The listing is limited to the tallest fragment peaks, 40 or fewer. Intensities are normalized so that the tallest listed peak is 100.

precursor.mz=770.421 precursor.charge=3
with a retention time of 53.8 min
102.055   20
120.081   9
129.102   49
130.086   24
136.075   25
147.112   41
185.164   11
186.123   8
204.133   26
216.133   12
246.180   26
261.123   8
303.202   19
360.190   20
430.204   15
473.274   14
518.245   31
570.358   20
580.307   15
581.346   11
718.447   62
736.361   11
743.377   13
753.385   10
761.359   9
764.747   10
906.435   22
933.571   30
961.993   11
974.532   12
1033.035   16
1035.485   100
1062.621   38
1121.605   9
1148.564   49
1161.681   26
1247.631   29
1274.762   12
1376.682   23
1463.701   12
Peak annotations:
ion	m/z
y1 +K	147.112
y2 +V	246.180
y6	718.447
y8 +SK	933.571
y9 +E	1062.621
y10 +V	1161.681
y10^2+	581.346
y11 +I	1274.762
b7	743.377
b8 +Y	906.435
b9 +E	1035.485
b9^2+	518.245
b10 +I	1148.564
b11 +V	1247.631
b12 +E	1376.682
b13 +S	1463.701
y1-NH3	130.086
a2	129.102
parent-NH3^3+	764.747
internal-SK	216.133
internal-PY	261.123
internal-PYV	360.190
internal-PYVI	473.274
immonium E	102.055
immonium F	120.081
immonium Y	136.075
Possible sequences: {"VGFRPDAYEIVESKPYVIVK": "secure, 99%"}
Mods: none; Bond coverage: 10 of 19; Protein: Uncharacterized protein LOC116303960 (LOC116303960, A0A6P8IT64); Position in protein: 740-759; Order not shown by the fragments: V1-A7, P15-I18

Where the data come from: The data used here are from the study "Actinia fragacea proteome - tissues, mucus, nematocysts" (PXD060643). This one is from Actinia fragacea. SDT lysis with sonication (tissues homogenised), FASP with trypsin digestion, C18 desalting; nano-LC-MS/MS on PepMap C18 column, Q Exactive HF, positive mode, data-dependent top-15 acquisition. Digestion enzyme: trypsin. Spectra were acquired on Q Exactive HF.